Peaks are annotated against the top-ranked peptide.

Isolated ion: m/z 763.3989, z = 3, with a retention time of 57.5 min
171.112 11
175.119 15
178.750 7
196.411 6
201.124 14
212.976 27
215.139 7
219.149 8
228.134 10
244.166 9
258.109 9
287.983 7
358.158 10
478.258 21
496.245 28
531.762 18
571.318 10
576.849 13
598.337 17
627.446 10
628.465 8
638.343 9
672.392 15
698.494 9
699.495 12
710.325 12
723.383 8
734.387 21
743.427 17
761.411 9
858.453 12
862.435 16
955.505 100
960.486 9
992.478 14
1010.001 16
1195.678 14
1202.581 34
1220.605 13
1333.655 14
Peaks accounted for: 672.392 [y6], 743.427 [y7 +A], 858.453 [y8 +D], 955.505 [y9 +P], 478.258 [y9++], 571.318 [b5], 734.387 [b6 +Y], 862.435 [b7 +Q], 496.245 [b8++ +E], 531.762 [b9++ +A], 1333.655 [b12 +ASL], 1202.581 [b11-H2O], 201.124 [int SL], 258.109 [int QE]
First choice: RAIETYQEAASLPDAPTDLVK
P(correct): 99%
Modifications: none | Elemental formula: C100H162N26O35 | Monoisotopic mass: 2287.1696 Da | Error: +2.3 ppm | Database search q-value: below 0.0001 | Protein's organism: Bos taurus | Observed mass: 2287.175 Da | Residues whose order the peaks leave open: R1-T5, A10-L12, P16-K21

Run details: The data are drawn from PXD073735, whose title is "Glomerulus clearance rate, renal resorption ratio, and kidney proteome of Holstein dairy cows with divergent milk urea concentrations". Sample from Bos taurus. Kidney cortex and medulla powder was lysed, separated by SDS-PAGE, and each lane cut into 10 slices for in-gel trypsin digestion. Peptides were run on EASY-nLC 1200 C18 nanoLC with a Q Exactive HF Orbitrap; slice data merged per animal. Digestion enzyme: trypsin. Instrument of acquisition: Q Exactive HF.